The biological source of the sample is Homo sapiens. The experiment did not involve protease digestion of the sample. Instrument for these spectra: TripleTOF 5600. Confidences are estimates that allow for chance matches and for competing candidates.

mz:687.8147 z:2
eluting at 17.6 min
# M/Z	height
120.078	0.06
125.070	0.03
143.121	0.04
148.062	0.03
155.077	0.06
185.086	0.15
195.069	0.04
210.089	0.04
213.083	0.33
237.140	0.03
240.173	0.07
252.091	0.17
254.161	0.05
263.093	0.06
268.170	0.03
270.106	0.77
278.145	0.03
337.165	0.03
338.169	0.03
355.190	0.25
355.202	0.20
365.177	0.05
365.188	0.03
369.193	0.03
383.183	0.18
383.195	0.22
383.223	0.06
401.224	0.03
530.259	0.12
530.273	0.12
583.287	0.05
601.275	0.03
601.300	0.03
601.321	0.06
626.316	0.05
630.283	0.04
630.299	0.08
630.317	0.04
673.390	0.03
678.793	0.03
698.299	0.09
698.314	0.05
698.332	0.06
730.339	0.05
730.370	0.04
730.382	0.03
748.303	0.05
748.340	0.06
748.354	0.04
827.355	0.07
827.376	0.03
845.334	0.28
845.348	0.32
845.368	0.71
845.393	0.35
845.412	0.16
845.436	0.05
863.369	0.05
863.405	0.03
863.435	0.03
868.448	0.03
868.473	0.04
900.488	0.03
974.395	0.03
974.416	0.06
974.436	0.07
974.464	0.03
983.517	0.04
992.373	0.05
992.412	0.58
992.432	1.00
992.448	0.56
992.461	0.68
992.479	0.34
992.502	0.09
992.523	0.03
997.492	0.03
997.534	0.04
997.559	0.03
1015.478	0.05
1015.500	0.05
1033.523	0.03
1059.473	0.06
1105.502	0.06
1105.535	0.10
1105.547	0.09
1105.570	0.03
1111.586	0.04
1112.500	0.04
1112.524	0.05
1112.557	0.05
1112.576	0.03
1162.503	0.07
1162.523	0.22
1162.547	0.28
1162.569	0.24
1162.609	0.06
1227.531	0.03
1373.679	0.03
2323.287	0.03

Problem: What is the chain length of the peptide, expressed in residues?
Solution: Its length is 12 residues.

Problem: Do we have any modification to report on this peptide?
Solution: No modifications to list.

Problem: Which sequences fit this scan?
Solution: DPGIFPRAEEDE
Assignment confidence: 0.99
Competing matches: none found

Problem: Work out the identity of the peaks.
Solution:
- 148.062: y1+ +E
- 263.093: y2+ +D
- 748.303: y6+
- 845.368: y7+ +P
- 992.432: y8+ +F
- 1105.502: y9+ +I
- 1162.547: y10+ +G
- 630.299: y11++ +P
- 213.083: b2+ +DP
- 270.106: b3+ +G
- 383.195: b4+ +I
- 530.259: b5+ +F
- 983.517: b9+
- 1112.524: b10+ +E
- 1227.531: b11+ +D
- 827.355: y7-H2O+
- 974.416: y8-H2O+
- 195.069: b2-H2O+
- 252.091: b3-H2O+
- 365.177: b4-H2O+
- 185.086: a2+
- 355.202: a4+
- 678.793: parent-H2O++
- 268.170: int(PGI)
- 401.224: int(FPR)
- 583.287: int(PRAEE)
- 698.314: int(PRAEED)
- 120.078: Imm-F

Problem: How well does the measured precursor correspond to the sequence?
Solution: Calculated m/z 687.8122 implies an error of +3.6 ppm.